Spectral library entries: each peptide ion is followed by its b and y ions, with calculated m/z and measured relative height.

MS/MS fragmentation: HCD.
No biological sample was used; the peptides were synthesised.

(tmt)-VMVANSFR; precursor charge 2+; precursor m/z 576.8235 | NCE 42
175.119 [1.00] <y1>
322.187 [0.16] <y2>
329.239 [0.65] <b1>
409.219 [0.24] <y3>
460.279 [0.64] <b2>
523.262 [0.05] <y4>
559.348 [0.51] <b3>
594.299 [0.11] <y5>
630.385 [0.39] <b4>
693.368 [0.09] <y6>
744.428 [0.23] <b5>
824.408 [0.25] <y7>
831.460 [0.10] <b6>

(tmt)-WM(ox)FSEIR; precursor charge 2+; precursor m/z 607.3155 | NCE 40
175.119 [0.68] <y1>
288.203 [1.00] <y2>
416.250 [0.29] <b1>
417.246 [0.10] <y3>
504.278 [0.06] <y4>
563.285 [0.08] <b2>
651.346 [0.13] <y5>
710.353 [0.04] <b3>
797.385 [0.05] <b4>
798.381 [0.02] <y6>
926.428 [0.07] <b5>

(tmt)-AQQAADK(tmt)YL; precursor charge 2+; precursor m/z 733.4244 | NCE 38
301.207 [0.55] <b1>
429.266 [0.49] <b2>
557.324 [0.45] <b3>
586.345 [0.42] <b7++>
628.362 [0.37] <b4>
652.423 [1.00] <y3>
667.877 [0.32] <b8++>
699.399 [0.25] <b5>
767.450 [0.21] <y4>
814.426 [0.93] <b6>
838.487 [0.25] <y5>
909.524 [0.29] <y6>
1037.583 [0.17] <y7>
1165.641 [0.15] <y8>

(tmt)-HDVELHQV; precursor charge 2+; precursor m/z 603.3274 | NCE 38
246.145 [0.10] <y2>
355.687 [0.18] <b4++>
367.229 [0.08] <b1>
383.204 [0.13] <y3>
412.229 [0.08] <b5++>
480.759 [0.25] <b6++>
482.256 [0.35] <b2>
496.288 [0.04] <y4>
544.788 [0.16] <b7++>
581.324 [0.16] <b3>
710.367 [1.00] <b4>
823.451 [0.93] <b5>
960.510 [0.10] <b6>

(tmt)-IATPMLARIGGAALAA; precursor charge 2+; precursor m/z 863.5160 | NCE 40
161.092 [0.06] <y2>
343.254 [1.00] <b1>
414.291 [0.82] <b2>
515.339 [0.45] <b3>
542.331 [0.10] <b8++>
691.413 [0.08] <b12++>
726.932 [0.19] <b13++>
743.432 [0.49] <b5>
783.474 [0.08] <b14++>
856.516 [0.20] <b6>
927.553 [0.15] <b7>
983.600 [0.09] <y11>
1114.640 [0.06] <y12>
1211.693 [0.69] <y13>
1312.741 [0.19] <y14>
1383.778 [0.49] <y15>
1452.856 [0.08] <b13>

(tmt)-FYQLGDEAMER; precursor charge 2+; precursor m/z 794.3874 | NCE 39
175.119 [0.85] <y1>
304.162 [0.07] <y2>
377.239 [0.71] <b1>
435.202 [0.05] <y3>
506.239 [0.45] <y4>
540.302 [0.41] <b2>
635.282 [1.00] <y5>
668.361 [0.61] <b3>
750.309 [0.06] <y6>
781.445 [0.20] <b4>
807.330 [0.24] <y7>
838.466 [0.13] <b5>
920.414 [0.21] <y8>
953.493 [0.50] <b6>
1048.473 [0.11] <y9>
1082.536 [0.26] <b7>
1153.573 [0.19] <b8>
1211.536 [0.32] <y10>
1284.613 [0.05] <b9>
1413.656 [0.11] <b10>

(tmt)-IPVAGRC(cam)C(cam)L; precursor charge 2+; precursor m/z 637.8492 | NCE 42
292.133 [0.10] <y2>
343.254 [0.86] <b1>
412.271 [0.05] <b6++>
452.163 [0.09] <y3>
539.375 [0.15] <b3>
610.413 [0.08] <b4>
665.286 [0.06] <y5>
667.434 [0.04] <b5>
736.323 [0.13] <y6>
835.391 [0.07] <y7>
932.444 [1.00] <y8>

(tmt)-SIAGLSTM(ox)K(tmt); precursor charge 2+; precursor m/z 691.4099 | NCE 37
317.202 [1.00] <b1>
376.276 [0.44] <y1>
430.286 [0.70] <b2>
501.323 [0.58] <b3>
523.311 [0.05] <y2>
558.345 [0.52] <b4>
624.359 [0.08] <y3>
671.429 [0.47] <b5>
711.391 [0.08] <y4>
758.461 [0.20] <b6>
824.475 [0.02] <y5>
859.509 [0.10] <b7>
881.496 [0.05] <y6>
952.534 [0.06] <y7>
1065.618 [0.02] <y8>

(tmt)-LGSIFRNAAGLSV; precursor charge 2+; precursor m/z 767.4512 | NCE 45
118.086 [0.16] <y1>
205.118 [0.52] <y2>
318.202 [0.02] <y3>
343.254 [0.47] <b1>
400.276 [0.25] <b2>
452.284 [0.23] <b6++>
487.308 [0.88] <b3>
509.306 [0.14] <b7++>
517.298 [0.01] <y6>
544.824 [0.08] <b8++>
580.343 [0.06] <b9++>
600.392 [1.00] <b4>
608.854 [0.18] <b10++>
665.396 [0.04] <b11++>
708.912 [0.03] <b12++>
747.460 [0.42] <b5>
787.442 [0.05] <y8>
934.510 [0.06] <y9>
1047.595 [0.04] <y10>
1134.627 [0.03] <y11>
1159.678 [0.02] <b9>
1191.648 [0.14] <y12>
1216.700 [0.05] <b10>

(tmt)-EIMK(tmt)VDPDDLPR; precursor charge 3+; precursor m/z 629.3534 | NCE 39
175.119 [0.17] <y1>
272.172 [0.13] <y2>
359.213 [0.16] <b1>
385.256 [0.55] <y3>
472.297 [0.08] <b2>
480.801 [0.11] <b4++>
500.283 [0.26] <y4>
530.335 [0.06] <b5++>
587.849 [1.00] <b6++>
603.337 [0.05] <b3>
693.889 [0.09] <b8++>
707.882 [0.01] <y10++>
712.362 [0.50] <y6>
751.402 [0.24] <b9++>
764.424 [0.02] <y11++>
807.944 [0.02] <b10++>
856.471 [0.01] <b11++>

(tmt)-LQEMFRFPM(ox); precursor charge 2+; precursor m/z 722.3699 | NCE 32
166.053 [0.36] <y1>
263.106 [0.77] <y2>
343.254 [0.52] <b1>
410.174 [0.15] <y3>
471.313 [0.23] <b2>
517.786 [1.00] <b6++>
591.321 [0.38] <b7++>
600.355 [0.38] <b3>
639.847 [0.23] <b8++>
731.396 [0.43] <b4>
844.384 [0.20] <y6>
878.464 [0.30] <b5>
1034.565 [0.09] <b6>
1101.486 [0.51] <y8>

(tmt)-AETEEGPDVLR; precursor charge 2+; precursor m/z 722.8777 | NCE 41
175.119 [0.94] <y1>
288.203 [0.15] <y2>
301.207 [0.30] <b1>
387.271 [1.00] <y3>
430.250 [0.41] <b2>
502.298 [0.03] <y4>
531.298 [0.23] <b3>
599.351 [0.06] <y5>
656.373 [0.52] <y6>
660.340 [0.47] <b4>
785.415 [0.17] <y7>
789.383 [0.42] <b5>
846.404 [0.36] <b6>
914.458 [0.06] <y8>
943.457 [0.02] <b7>
1015.505 [0.18] <y9>
1058.484 [0.60] <b8>
1144.548 [0.08] <y10>
1157.552 [0.05] <b9>